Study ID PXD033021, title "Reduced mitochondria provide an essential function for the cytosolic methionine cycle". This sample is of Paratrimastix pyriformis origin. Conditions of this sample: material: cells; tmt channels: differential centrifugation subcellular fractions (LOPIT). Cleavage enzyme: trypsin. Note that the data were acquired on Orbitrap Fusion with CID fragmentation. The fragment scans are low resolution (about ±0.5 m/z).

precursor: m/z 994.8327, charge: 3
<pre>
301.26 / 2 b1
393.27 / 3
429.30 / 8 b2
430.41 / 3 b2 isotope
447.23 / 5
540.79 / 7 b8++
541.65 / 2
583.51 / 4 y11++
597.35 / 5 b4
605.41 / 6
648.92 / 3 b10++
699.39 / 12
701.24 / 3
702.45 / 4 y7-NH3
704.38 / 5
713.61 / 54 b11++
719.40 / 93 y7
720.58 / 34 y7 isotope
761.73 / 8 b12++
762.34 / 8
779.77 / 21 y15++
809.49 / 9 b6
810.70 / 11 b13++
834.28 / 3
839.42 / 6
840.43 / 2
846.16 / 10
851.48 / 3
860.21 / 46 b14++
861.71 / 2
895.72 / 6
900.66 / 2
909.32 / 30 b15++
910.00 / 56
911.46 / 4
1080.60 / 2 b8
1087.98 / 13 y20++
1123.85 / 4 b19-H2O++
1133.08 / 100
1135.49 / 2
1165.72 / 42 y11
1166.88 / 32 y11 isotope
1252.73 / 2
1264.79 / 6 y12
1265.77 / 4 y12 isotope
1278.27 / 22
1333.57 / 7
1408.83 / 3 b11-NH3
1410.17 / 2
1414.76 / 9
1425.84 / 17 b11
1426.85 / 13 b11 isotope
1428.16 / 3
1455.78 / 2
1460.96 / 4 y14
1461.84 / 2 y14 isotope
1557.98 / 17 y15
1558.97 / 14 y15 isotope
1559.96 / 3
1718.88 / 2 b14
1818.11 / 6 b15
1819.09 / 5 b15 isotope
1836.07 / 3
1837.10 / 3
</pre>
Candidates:
1. (+229.16)-AQPAPDRDESEPPVVPSFDPAAFASR, probability 99%
Explained intensity: 64%
Bond coverage: 12 of 25
From protein: Small nuclear ribonucleoprotein component (PAPYR_3939, A0ABQ8UKZ9)
Position in protein: 359-384
Organism: Paratrimastix pyriformis